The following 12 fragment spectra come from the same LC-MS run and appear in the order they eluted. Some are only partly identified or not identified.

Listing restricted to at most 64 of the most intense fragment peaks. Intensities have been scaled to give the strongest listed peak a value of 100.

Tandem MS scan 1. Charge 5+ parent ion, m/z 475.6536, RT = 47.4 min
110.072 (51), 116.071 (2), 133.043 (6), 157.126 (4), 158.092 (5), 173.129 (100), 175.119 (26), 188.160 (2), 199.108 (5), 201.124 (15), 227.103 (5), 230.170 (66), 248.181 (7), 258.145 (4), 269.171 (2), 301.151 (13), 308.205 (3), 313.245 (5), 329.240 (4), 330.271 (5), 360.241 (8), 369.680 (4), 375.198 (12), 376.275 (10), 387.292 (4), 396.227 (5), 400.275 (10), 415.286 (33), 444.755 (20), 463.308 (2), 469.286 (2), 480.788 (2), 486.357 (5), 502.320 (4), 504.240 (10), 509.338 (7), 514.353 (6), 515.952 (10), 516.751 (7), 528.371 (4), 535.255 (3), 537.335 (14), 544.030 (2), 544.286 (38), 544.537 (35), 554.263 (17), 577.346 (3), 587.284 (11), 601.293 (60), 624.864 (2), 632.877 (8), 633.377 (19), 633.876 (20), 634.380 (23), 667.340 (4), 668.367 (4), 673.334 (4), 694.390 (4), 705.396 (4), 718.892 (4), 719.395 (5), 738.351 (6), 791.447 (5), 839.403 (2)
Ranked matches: {"SLGK(+229.16)VGSK(+229.16)C(+57.02)C(+57.02)THPEAER": 0.99}
Calculated mass: 2373.2299 Da; Explained intensity: 60%; Bonds covered: 11 of 16; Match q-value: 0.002
Fragment annotation:
- 110.072: imm H
- 133.043: imm C(cam)
- 158.092: y1-NH3
- 173.129: a2
- 175.119: y1
- 199.108: int. PE-CO
- 201.124: b2
- 227.103: int. PE
- 230.170: tag ion
- 258.145: b3
- 301.151: y5^2
- 308.205: b4^2
- 369.680: y6^2
- 375.198: y3
- 387.292: int. GK(+229.16)-CO
- 415.286: int. GK(+229.16)
- 502.320: int. GSK(+229.16)
- 504.240: y4
- 514.353: int. GK(+229.16)V
- 528.371: int. LGK(+229.16)
- 535.255: y11^3
- 554.263: y12^3
- 587.284: y13^3
- 601.293: y5
- 738.351: y6
- 839.403: y7

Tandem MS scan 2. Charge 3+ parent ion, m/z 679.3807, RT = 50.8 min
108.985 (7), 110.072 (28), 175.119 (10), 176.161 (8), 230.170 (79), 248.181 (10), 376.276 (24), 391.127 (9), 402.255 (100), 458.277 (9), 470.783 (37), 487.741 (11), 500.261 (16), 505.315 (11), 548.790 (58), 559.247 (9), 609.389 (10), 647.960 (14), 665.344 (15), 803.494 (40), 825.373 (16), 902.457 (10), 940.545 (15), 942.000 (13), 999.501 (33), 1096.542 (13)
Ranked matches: {"(+229.16)-K(+229.16)TDHPPGPK(+229.16)PC(+57.02)D": 0.85}
Calculated mass: 2035.1129 Da; Explained intensity: 72%; Bonds covered: 5 of 11; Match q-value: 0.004; Peptide ends: one end was not made by the enzyme
Fragment annotation:
- 110.072: imm H
- 230.170: tag ion
- 391.127: y3
- 402.255: b3^2
- 470.783: b4^2
- 500.261: y7^2
- 548.790: y8^2
- 609.389: int. PGPK(+229.16)
- 803.494: b3
- 902.457: y6
- 940.545: b4
- 999.501: y7

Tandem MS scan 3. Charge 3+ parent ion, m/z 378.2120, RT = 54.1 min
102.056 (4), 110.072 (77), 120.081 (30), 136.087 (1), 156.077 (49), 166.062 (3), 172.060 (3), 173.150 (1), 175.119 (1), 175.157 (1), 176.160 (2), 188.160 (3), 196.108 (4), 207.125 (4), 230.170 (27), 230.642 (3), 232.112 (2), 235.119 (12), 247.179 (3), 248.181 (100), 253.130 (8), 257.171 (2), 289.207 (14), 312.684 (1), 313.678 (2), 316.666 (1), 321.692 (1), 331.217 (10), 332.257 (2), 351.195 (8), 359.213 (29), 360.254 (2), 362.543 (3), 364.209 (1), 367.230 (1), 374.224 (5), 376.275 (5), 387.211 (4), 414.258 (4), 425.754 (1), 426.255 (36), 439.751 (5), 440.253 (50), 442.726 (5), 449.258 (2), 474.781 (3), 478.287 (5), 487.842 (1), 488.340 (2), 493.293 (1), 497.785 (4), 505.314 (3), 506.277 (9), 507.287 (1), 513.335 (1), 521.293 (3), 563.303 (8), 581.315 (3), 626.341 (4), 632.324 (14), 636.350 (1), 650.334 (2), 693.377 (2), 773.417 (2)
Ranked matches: unidentified

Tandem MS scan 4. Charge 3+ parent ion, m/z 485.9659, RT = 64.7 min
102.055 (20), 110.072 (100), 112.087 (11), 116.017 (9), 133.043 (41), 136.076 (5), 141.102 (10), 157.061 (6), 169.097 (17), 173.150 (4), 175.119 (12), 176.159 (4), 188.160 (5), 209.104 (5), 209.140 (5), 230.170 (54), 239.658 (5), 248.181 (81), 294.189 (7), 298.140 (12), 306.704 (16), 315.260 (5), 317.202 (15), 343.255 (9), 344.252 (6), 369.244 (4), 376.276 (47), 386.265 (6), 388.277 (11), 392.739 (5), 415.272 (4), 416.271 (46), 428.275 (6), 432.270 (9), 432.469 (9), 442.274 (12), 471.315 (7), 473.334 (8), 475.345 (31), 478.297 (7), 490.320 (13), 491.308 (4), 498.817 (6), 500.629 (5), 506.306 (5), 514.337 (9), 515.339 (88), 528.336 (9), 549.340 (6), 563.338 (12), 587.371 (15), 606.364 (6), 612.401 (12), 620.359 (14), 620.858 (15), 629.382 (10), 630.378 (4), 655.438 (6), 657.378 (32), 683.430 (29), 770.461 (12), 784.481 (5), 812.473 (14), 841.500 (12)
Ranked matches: {"(+229.16)-SVGRAAPARALR via the M+2 peak": 0.55, "(+229.16)-QGLPIPARAFR via the M+1 peak": 0.10, "(+229.16)-SVPGSTPLRRR via the M+1 peak": 0.05}
Fragment annotation under the best match:
- 112.087: imm R-NH3
- 175.119: y1
- 230.170: tag ion
- 317.202: b1
- 388.277: a2
- 416.271: b2
- 491.308: y9^2
- 515.339: y4
- 683.430: y6

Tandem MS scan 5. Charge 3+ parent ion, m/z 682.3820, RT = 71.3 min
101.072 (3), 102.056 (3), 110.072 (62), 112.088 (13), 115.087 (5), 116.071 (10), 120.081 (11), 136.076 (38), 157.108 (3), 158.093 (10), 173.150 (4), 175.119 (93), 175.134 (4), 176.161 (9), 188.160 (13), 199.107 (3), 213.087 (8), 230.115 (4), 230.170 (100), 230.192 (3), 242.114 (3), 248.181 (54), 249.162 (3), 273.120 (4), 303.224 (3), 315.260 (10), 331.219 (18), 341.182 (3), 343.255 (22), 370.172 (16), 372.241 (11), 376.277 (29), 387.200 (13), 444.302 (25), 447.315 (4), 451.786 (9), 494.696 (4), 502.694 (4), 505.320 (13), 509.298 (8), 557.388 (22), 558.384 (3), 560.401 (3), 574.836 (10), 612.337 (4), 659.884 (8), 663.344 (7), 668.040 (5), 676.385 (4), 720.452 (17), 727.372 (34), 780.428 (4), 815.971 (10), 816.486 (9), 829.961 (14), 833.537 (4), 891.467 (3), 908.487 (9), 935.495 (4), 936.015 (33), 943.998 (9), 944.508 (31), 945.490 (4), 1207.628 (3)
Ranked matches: {"(+229.16)-TIIYLNSNR(+14.02)PSGVPDR": 0.85}
Calculated mass: 2044.1268 Da; Explained intensity: 55%; Bonds covered: 9 of 15; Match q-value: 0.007
Fragment annotation:
- 112.088: imm R-NH3
- 136.076: imm Y
- 157.108: y1-H2O
- 158.093: y1-NH3
- 175.119: y1
- 213.087: int. PD
- 230.170: tag ion
- 242.114: int. PSG
- 273.120: y2-NH3
- 303.224: a1
- 331.219: b1
- 341.182: int. PSGV
- 370.172: y3-NH3
- 387.200: y3
- 444.302: b2
- 557.388: b3
- 659.884: b9^2
- 663.344: y12^2
- 676.385: precursor-H2O^3
- 720.452: b4
- 727.372: y7
- 780.428: b12^2
- 829.961: b13^2
- 833.537: b5
- 936.015: b15^2

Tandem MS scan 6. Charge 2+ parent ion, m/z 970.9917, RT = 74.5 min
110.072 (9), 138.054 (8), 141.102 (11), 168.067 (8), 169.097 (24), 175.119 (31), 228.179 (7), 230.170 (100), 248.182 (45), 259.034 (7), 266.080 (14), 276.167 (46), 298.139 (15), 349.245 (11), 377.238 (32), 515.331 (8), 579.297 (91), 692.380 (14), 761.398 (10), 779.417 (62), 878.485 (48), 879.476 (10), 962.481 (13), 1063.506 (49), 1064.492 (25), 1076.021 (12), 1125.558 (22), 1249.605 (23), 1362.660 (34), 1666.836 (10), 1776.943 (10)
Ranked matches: {"(+229.16)-FSDLSVPSQSSTAETR": 0.90}
Calculated mass: 1939.9690 Da; Explained intensity: 66%; Bonds covered: 7 of 15; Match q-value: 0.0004; Peptide ends: one end was not made by the enzyme
Fragment annotation:
- 175.119: y1
- 230.170: tag ion
- 276.167: y2
- 349.245: a1
- 377.238: b1
- 579.297: b3
- 692.380: b4
- 761.398: b5-H2O
- 779.417: b5
- 878.485: b6
- 962.481: precursor-NH3^2
- 1063.506: y10
- 1249.605: y12

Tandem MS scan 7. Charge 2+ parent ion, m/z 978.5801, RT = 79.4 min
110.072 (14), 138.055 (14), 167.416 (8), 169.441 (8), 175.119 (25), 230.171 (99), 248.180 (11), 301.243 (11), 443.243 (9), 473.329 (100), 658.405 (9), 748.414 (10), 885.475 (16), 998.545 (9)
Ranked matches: {"(+229.16)-VFGGGTHLSVLGQPK(+229.16) via the M+1 peak": 0.90}
Calculated mass: 1954.1406 Da; Explained intensity: 80%; Bonds covered: 5 of 14; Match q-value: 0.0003
Fragment annotation:
- 110.072: imm H
- 230.171: tag ion
- 301.243: a1
- 443.243: b7^2
- 473.329: y2
- 658.405: y4
- 748.414: b6
- 885.475: b7
- 998.545: b8

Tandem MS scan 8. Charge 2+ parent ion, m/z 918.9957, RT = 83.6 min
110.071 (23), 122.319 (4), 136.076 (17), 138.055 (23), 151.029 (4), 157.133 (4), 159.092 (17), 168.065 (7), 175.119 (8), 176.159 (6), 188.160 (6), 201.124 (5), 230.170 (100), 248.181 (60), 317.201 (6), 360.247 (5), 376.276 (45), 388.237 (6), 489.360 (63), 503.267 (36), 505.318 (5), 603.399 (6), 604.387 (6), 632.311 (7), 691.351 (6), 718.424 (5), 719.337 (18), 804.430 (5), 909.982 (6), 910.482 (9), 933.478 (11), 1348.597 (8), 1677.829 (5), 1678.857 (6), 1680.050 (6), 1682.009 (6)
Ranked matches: {"(+229.16)-SADESLTWNN(+0.98)LK(+229.16)": 0.85, "(+229.16)-SADESLTWN(+0.98)NLK(+229.16)": 0.10}
Calculated mass: 1835.9671 Da; Explained intensity: 63%; Bonds covered: 10 of 11; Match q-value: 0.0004
Fragment annotation under the best match:
- 159.092: imm W
- 201.124: int. SL
- 230.170: tag ion
- 317.201: b1
- 360.247: a2
- 376.276: y1
- 388.237: b2
- 489.360: y2
- 503.267: b3
- 604.387: y3
- 632.311: b4
- 718.424: y4
- 719.337: b5
- 909.982: precursor-H2O^2
- 910.482: precursor-NH3^2
- 933.478: b7
- 1348.597: b10

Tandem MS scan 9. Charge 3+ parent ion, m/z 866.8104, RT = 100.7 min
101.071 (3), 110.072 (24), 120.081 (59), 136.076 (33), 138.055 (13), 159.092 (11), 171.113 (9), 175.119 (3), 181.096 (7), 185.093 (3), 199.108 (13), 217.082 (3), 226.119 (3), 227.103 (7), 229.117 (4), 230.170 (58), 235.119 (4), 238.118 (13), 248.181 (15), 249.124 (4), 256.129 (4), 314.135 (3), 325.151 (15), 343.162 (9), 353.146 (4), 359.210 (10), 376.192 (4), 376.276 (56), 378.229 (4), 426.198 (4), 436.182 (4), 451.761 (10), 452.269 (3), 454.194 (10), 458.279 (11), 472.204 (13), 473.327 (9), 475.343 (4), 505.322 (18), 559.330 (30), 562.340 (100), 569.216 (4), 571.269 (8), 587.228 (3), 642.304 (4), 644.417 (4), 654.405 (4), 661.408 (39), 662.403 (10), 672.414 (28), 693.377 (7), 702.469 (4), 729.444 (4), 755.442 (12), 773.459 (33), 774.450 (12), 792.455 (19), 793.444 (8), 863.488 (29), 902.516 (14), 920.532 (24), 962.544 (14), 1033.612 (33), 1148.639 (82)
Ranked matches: {"(+229.16)-EVTITFIDP(+15.99)TGSEVAMVGEK(+229.16) via the M+1 peak": 0.90}
Calculated mass: 2596.3712 Da; Explained intensity: 69%; Bonds covered: 15 of 19
Fragment annotation:
- 120.081: imm F
- 171.113: int. VA
- 217.082: int. SE
- 229.117: int. ID
- 230.170: tag ion
- 249.124: int. TF
- 359.210: b1
- 376.276: y1
- 458.279: b2
- 505.322: y2
- 559.330: b3
- 562.340: y3
- 644.417: a4
- 654.405: b4-H2O
- 661.408: y4
- 672.414: b4
- 755.442: b5-H2O
- 773.459: b5
- 792.455: y5
- 863.488: y6
- 902.516: b6-H2O
- 920.532: b6
- 962.544: y7
- 1033.612: b7
- 1148.639: b8

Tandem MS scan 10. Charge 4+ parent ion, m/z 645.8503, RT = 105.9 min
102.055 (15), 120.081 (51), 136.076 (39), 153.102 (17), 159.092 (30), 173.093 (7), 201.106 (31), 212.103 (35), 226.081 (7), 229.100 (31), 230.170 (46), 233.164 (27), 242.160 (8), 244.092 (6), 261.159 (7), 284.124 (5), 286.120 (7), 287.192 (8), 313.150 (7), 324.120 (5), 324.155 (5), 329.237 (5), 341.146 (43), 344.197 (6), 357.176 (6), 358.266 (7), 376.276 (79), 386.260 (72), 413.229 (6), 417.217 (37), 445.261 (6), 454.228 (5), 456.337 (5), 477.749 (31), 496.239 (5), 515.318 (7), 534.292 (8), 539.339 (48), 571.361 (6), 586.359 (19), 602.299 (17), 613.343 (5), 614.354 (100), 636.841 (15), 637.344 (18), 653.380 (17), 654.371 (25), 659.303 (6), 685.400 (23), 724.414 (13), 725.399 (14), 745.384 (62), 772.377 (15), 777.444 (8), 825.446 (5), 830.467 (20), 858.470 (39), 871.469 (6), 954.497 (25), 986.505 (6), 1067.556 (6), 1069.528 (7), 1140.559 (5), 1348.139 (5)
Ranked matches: {"(+229.16)-GVPMPNELIFITANEAN(+0.98)YK(+229.16)": 0.60, "(+229.16)-GVPMPNELIFITAN(+0.98)EANYK(+229.16)": 0.30}
Fragment annotation under the best match:
- 102.055: imm E
- 120.081: imm F
- 136.076: imm Y
- 230.170: tag ion
- 287.192: b1
- 341.146: int. PNE
- 357.176: int. NEL
- 358.266: a2
- 376.276: y1
- 386.260: b2
- 454.228: int. PNEL
- 539.339: y2
- 586.359: a4
- 614.354: b4
- 637.344: y3-NH3
- 654.371: y3
- 725.399: y4
- 825.446: b6
- 954.497: b7
- 1067.556: b8
- 1140.559: y8

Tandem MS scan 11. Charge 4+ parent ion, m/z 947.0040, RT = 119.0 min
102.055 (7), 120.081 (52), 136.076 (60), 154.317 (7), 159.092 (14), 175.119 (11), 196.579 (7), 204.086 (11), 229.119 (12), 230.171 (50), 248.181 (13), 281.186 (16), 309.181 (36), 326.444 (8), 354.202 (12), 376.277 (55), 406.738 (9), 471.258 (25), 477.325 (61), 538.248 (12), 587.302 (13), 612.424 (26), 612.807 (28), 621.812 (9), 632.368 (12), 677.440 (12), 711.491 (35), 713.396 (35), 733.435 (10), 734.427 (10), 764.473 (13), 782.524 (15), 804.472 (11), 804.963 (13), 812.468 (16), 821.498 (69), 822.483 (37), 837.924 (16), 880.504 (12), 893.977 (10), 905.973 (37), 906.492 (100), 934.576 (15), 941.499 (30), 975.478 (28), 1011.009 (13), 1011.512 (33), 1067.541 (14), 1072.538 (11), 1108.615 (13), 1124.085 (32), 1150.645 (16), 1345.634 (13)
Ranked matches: {"(+229.16)-APSVEVEMTSYLLLAYLTARPTPSSEDLSVASR via the M+2 peak": 0.90}
Calculated mass: 3781.9651 Da; Explained intensity: 26%; Bonds covered: 12 of 32; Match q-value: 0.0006
Fragment annotation:
- 102.055: imm E
- 136.076: imm Y
- 175.119: y1
- 632.368: y6
- 713.396: b5
- 812.468: b6
- 893.977: y17^2
- 941.499: b7
- 975.478: y18^2
- 1011.009: y19^2
- 1011.512: y19^2 13C
- 1067.541: y20^2
- 1072.538: b8
- 1124.085: y21^2
- 1345.634: y13

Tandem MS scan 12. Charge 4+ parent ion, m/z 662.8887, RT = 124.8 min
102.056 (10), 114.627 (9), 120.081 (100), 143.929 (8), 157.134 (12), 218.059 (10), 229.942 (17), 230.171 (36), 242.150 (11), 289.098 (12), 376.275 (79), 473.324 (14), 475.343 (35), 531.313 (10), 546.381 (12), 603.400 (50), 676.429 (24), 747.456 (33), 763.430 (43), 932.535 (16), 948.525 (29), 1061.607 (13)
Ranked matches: {"(+229.16)-VFSLAANLIAIN(+0.98)SQVLC(+57.02)GAVK(+229.16) via the M+1 peak": 0.65, "(+229.16)-VFSLAANLIAINSQ(+0.98)VLC(+57.02)GAVK(+229.16) via the M+1 peak": 0.20}
Fragment annotation under the best match:
- 120.081: imm F
- 218.059: int. C(+57.02)G
- 230.171: tag ion
- 289.098: int. C(+57.02)GA
- 376.275: y1
- 475.343: y2
- 546.381: y3
- 603.400: y4
- 747.456: b5
- 763.430: y5
- 932.535: b7

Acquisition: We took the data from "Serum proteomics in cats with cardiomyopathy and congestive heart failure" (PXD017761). The sample is from Felis catus. Recorded for this sample: material: serum. enzyme=trypsin. Mass spectrometer: Q Exactive.